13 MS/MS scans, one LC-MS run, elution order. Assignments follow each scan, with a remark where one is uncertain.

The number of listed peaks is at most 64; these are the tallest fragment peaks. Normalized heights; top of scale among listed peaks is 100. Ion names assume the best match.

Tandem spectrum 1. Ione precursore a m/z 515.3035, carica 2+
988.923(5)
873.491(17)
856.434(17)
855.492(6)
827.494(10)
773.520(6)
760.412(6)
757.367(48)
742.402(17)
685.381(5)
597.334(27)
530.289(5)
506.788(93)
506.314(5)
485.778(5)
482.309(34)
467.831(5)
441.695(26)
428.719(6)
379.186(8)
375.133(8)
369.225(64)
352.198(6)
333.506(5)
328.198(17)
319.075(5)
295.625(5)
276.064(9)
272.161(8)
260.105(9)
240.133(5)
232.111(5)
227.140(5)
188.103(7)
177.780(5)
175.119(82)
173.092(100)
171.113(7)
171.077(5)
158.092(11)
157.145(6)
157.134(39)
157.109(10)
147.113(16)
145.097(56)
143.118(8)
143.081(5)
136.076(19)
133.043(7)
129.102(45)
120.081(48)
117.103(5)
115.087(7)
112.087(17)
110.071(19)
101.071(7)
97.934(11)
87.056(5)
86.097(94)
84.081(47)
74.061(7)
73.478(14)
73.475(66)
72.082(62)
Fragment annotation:
175.119 → y1 +R
760.412 → y7
873.491 → y8 +L
685.381 → b6
742.402 → b7 +G
855.492 → b8 +L
157.109 → y1-H2O
158.092 → y1-NH3
328.198 → y3-NH3
827.494 → a8
506.788 → p-NH3 2+
72.082 → V immonium
86.097 → L/I immonium
87.056 → N immonium
112.087 → R-NH3 immonium
Peptide call: RLNMAVGLR
How sure: 85%
Alternatives: something else (prob. 15%)
Probable second peptide in the scan: TAVC(+57.02)DIPPR, 2+, precursor 514.76. Ions: b2 173.092, b3 272.161, y3 369.225, y4 482.309, y5 597.334, y6 757.367, y7 856.434

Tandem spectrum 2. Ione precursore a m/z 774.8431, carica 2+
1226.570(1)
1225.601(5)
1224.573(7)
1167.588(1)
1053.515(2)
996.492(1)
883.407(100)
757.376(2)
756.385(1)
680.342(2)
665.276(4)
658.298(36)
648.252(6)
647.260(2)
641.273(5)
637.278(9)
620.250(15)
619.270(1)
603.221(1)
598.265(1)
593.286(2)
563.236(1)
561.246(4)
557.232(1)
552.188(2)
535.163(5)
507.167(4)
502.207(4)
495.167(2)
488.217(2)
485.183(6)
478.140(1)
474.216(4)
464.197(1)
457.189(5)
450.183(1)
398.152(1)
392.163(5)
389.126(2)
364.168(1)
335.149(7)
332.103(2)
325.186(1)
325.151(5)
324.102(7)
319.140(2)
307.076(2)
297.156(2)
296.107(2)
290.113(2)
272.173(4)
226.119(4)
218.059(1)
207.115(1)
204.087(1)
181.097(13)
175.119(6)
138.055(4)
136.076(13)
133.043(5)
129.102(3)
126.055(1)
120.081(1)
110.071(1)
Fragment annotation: nothing assigned
Peptide call: not identified

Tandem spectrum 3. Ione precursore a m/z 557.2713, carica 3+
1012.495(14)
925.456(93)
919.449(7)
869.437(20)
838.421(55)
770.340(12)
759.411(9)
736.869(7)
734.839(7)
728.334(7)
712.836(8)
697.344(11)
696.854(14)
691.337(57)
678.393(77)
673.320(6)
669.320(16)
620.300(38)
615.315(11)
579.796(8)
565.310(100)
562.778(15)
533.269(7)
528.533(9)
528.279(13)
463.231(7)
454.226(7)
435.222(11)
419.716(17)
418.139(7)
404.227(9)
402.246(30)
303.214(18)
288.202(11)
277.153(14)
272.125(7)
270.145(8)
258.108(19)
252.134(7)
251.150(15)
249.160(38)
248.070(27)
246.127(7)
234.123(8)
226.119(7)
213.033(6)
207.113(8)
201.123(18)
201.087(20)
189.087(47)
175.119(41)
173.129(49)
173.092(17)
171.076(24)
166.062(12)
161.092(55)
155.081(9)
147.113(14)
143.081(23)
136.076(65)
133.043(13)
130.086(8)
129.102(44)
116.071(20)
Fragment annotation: nothing assigned
Peptide call: not identified

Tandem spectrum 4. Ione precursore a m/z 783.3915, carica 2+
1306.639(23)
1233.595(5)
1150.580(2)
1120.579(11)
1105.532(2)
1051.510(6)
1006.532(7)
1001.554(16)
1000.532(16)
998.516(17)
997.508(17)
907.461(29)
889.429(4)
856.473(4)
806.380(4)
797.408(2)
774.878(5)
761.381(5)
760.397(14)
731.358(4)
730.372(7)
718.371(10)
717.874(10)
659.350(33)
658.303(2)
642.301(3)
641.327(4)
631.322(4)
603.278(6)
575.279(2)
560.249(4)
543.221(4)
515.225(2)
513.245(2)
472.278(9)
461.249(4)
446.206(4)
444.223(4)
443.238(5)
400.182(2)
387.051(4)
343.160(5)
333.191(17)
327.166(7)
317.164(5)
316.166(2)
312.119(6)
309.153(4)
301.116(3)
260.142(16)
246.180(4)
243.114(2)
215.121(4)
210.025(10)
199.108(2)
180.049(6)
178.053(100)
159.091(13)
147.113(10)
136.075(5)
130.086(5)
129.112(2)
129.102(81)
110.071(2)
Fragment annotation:
147.113 → y1 +K
333.191 → y2 +W
461.249 → y3 +Q
659.350 → y5 +PT
760.397 → y6 +T
907.461 → y7 +F
1006.532 → y8 +V
1120.579 → y9 +N
1306.639 → y11 +GE
717.874 → y12 2+ +K
260.142 → b2 +MK
317.164 → b3 +G
446.206 → b4 +E
560.249 → b5 +N
806.380 → b7 +VF
1105.532 → b10 +TPT
1233.595 → b11 +Q
129.102 → y1-H2O
130.086 → y1-NH3
316.166 → y2-NH3
443.238 → y3-H2O
444.223 → y3-NH3
243.114 → b2-NH3
543.221 → b5-NH3
889.429 → b8-H2O
774.878 → p-NH3 2+
301.116 → int GEN
309.153 → int PTQ-H2O
327.166 → int PTQ
343.160 → int ENV
400.182 → int GENV
513.245 → int PTQW
159.091 → W immonium
718.371 → y12 2+ isotope
Peptide call: MKGENVFTPTQWK
How sure: 99%

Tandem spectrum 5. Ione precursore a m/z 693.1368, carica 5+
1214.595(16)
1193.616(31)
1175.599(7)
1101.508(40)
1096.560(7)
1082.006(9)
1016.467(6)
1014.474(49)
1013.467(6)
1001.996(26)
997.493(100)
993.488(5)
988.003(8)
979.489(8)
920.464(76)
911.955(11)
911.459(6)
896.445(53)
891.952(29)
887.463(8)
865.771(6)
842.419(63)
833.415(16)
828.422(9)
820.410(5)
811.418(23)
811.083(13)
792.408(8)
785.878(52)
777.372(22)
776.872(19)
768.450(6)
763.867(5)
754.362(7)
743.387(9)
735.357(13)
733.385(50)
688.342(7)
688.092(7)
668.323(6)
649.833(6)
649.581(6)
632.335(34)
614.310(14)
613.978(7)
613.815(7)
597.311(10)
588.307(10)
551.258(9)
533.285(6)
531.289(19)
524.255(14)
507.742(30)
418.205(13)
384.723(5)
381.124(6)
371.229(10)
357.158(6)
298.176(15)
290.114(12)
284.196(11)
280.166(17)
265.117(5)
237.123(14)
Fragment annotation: nothing assigned
Peptide call: unassigned

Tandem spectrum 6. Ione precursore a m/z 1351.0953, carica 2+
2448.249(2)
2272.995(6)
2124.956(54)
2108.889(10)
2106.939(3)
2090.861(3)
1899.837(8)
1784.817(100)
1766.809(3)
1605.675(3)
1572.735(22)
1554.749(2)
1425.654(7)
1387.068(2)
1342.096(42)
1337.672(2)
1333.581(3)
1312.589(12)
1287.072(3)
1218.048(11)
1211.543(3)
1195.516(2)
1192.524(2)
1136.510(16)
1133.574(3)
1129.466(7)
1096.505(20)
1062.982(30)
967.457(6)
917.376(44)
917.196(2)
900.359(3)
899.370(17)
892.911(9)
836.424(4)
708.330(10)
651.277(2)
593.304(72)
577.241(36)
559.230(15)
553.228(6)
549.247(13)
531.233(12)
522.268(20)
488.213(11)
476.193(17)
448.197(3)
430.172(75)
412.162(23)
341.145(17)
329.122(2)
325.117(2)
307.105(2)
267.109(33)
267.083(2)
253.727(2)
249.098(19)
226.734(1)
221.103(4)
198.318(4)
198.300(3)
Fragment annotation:
522.268 → y4
593.304 → y5 +A
708.330 → y6 +D
836.424 → y7 +K
967.457 → y8 +M
1096.505 → y9 +E
1211.543 → y10 +D
1312.589 → y11 +T
1425.654 → y12 +I
1572.735 → y13 +F
1784.817 → y15 +PD
892.911 → y15 2+
1899.837 → y16 +D
2124.956 → y18 +PQ
1062.982 → y18 2+
1136.510 → y19 2+ +F
1218.048 → y20 2+ +Y
267.109 → b2 +EH
430.172 → b3 +Y
577.241 → b4 +F
917.376 → b7 +PQD
1129.466 → b9 +PD
1605.675 → b13
2108.889 → b17
1766.809 → y15-H2O
2106.939 → y18-H2O
249.098 → b2-H2O
412.162 → b3-H2O
559.230 → b4-H2O
899.370 → b7-H2O
900.359 → b7-NH3
2090.861 → b17-H2O
549.247 → a4
1342.096 → p-H2O 2+
341.145 → int PQD
448.197 → int HYF
488.213 → int FPQD
553.228 → int PQDPD
Peptide call: EHYFPQDPDFITDEMKDAPSYR
How sure: 99%

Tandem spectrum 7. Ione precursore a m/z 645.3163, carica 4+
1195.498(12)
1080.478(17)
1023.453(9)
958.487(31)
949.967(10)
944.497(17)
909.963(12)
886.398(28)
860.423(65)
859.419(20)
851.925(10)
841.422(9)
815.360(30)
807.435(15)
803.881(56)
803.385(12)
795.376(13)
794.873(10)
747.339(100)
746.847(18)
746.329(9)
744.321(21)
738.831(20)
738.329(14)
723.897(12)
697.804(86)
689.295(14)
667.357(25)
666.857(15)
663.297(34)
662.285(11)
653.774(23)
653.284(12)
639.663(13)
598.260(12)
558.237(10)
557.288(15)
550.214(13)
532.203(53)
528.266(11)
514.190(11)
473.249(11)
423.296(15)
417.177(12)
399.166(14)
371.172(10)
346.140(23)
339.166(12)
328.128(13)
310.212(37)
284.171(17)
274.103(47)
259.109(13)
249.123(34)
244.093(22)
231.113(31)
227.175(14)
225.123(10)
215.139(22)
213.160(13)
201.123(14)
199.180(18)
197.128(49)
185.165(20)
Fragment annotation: nothing assigned
Peptide call: not identified

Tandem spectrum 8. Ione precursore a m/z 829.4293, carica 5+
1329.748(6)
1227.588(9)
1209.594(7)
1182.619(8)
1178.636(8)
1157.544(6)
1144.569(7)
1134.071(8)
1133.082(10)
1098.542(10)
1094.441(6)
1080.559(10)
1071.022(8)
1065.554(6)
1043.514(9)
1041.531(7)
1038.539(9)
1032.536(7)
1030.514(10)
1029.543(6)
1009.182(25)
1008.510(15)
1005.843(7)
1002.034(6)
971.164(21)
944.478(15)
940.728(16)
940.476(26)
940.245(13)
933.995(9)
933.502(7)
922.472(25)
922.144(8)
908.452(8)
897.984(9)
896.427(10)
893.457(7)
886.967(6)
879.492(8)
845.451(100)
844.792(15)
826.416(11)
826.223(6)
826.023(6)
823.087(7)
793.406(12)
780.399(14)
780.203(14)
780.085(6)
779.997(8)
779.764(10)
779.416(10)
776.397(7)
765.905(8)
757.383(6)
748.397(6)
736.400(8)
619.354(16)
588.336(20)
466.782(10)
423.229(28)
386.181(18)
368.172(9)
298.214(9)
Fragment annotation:
588.336 → y6
879.492 → y8 +YK
1178.636 → y11 +GLE
897.984 → y17 2+
933.502 → y18 2+ +A
1002.034 → y19 2+ +H
1133.082 → y21 2+ +YV
844.792 → y24 3+ +PGI
1038.539 → y29 3+
386.181 → b3 +FTH
1030.514 → b9
1071.022 → b19 2+
908.452 → b25 3+
368.172 → b3-H2O
826.023 → p-NH3 5+
826.223 → p-NH3 5+ isotope
Peptide call: FTHPGDYLVVEDTHPGIYVHAGFGLLEGLEYKPVGTSK
How sure: 90%

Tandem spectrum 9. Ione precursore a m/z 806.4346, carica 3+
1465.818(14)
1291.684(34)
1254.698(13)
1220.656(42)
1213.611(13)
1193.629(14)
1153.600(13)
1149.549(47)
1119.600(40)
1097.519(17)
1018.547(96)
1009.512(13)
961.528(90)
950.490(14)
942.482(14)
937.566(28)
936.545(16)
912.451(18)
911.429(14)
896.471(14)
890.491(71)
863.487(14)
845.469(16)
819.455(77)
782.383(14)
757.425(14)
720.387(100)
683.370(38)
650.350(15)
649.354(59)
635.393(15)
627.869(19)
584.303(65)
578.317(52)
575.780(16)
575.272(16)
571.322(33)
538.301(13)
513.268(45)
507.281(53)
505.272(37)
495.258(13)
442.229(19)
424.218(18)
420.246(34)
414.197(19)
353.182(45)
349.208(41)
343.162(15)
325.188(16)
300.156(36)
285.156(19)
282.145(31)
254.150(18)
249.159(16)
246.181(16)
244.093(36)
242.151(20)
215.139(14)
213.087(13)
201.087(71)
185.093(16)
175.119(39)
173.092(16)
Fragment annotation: nothing assigned
Peptide call: unidentified

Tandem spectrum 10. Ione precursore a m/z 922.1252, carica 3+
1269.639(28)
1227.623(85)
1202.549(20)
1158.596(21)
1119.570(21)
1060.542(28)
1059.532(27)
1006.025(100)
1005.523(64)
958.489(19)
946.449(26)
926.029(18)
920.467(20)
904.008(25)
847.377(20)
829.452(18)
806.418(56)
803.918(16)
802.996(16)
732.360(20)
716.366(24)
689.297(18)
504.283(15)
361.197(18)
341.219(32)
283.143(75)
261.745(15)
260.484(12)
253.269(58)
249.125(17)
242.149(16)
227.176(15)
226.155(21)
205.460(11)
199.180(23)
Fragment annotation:
716.366 → y6
829.452 → y7 +L
958.489 → y8 +E
1202.549 → y10 +ED
806.418 → y14 2+
920.467 → y16 2+ +DL
1005.523 → y18 2+ +GI
1119.570 → y20 2+ +EV
1227.623 → y22 2+ +TD
283.143 → a2
1006.025 → y18 2+ isotope
Peptide call: YFTDEVGIDLPKAIEDELNALENR
How sure: 90%

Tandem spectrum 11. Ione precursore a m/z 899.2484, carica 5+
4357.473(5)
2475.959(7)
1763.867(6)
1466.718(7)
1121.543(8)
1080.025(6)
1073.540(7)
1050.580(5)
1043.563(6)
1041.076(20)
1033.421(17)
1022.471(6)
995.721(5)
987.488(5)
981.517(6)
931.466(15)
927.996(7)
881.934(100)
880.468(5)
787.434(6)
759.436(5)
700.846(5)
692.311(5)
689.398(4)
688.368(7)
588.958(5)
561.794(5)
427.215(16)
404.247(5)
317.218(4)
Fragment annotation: nothing assigned
Peptide call: no peptide assigned

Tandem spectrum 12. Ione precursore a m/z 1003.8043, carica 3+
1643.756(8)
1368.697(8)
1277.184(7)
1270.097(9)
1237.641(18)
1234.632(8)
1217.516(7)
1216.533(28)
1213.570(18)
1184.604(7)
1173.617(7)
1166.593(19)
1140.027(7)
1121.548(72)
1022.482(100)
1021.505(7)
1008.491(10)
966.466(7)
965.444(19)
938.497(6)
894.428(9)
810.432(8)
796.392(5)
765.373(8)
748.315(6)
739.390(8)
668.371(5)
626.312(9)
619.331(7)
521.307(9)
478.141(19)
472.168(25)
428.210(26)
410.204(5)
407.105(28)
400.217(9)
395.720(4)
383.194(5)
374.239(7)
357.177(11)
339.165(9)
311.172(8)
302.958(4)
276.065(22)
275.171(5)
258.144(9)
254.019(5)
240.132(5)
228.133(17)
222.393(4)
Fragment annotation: nothing assigned
Peptide call: none found

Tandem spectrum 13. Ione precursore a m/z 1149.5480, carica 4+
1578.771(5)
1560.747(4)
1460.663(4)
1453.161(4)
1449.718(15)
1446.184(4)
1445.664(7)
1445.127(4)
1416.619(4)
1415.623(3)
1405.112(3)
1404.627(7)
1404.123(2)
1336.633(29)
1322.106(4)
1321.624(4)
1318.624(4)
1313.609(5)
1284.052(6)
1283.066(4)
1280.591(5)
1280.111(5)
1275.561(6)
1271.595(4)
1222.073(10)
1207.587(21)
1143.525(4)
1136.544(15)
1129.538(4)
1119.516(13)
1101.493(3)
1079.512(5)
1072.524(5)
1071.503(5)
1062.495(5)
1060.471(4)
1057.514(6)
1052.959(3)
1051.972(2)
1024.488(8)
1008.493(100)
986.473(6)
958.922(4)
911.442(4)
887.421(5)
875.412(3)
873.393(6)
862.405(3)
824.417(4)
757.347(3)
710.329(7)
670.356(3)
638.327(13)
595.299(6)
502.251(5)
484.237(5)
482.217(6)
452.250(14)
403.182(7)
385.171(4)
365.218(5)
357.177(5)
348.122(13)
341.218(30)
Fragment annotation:
365.218 → y3 +FAK
452.250 → y4 +S
638.327 → y5 +W
824.417 → y6 +W
911.442 → y7 +S
1008.493 → y8 +P
1136.544 → y9 +Q
1207.587 → y10 +A
1336.633 → y11 +E
1449.718 → y12 +I
341.218 → b3 +QLV
670.356 → b6 +PTM
887.421 → b8 +C(+57.02)G
862.405 → b15 2+
1071.503 → b19 2+
1222.073 → b22 2+ +VSD
1271.595 → b23 2+ +V
1453.161 → b26 2+ +TM(+15.99)D
1119.516 → y9-NH3
595.299 → y10-H2O 2+
1318.624 → y11-H2O
1560.747 → y13-NH3
1062.495 → b19-H2O 2+
1313.609 → b24-NH3 2+
357.177 → int DLQ
403.182 → int SDVT
Peptide call: QLVPTMC(+57.02)GMPLNMHLISSMVSDVTM(+15.99)DLQIEAQPSWWSFAK
How sure: 70%
Alternatives: QLVPTMC(+57.02)GMPLNMHLISSM(+15.99)VSDVTMDLQIEAQPSWWSFAK (prob. 10%); something else (prob. 20%)

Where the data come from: Biological source: Nematostella vectensis. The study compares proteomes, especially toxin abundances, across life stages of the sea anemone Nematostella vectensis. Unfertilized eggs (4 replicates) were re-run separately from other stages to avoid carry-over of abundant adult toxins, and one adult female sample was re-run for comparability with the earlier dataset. The proteins underwent trypsin digestion. MS instrument: Q Exactive | fragmentation: HCD.